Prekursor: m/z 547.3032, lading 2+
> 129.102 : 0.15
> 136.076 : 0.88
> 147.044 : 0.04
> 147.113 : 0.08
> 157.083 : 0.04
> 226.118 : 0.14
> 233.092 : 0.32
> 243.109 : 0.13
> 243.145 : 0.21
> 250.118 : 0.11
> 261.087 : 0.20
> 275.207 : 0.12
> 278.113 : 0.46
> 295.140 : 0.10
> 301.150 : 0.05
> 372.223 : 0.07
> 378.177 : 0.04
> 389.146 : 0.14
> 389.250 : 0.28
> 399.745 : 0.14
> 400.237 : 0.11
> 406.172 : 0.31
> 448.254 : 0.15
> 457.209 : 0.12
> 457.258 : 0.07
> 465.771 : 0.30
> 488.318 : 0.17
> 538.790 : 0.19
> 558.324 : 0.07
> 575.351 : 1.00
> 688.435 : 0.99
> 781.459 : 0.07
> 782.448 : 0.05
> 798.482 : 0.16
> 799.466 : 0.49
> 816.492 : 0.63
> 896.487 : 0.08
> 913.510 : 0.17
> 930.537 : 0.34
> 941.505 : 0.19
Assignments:
y5: 575.351
y6: 688.435
immonium Y: 136.076
y7: 816.492
y7-NH3: 799.466
b2: 278.113
y8: 930.537
b3: 406.172
y8++: 465.771
y3: 389.250
int NK: 243.145
b2-NH3: 261.087
prec-NH3++: 538.790
y8-NH3: 913.510
y4: 488.318
y7-H2O: 798.482
y1-H2O: 129.102
y7-H2O++: 399.745
b3-NH3: 389.146
int NQ: 243.109
y2: 275.207
y7-NH3++: 400.237
a2: 250.118
y1: 147.113
y8-NH3++: 457.258
y3-NH3: 372.223
y5-NH3: 558.324
int SVN: 301.150
a3: 378.177
Peptide candidates:
#1 YNQLSVNKK	99%
PTMs: none | Molecular formula: C48H80N14O15 | Precursor error: -0.8 ppm | Bond coverage: 8 of 8 | Source protein: Pyruvate-flavodoxin oxidoreductase 4 (SS50377_12070, K7R8N0) | Residues: 1178-1186 | Measured neutral mass: 1092.592 Da

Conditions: Sample source (organism): Spironucleus salmonicida. Sample details: extract: native anti-HA co-immunoprecipitation eluate. The protease here was trypsin. Data were collected on Orbitrap Fusion Lumos.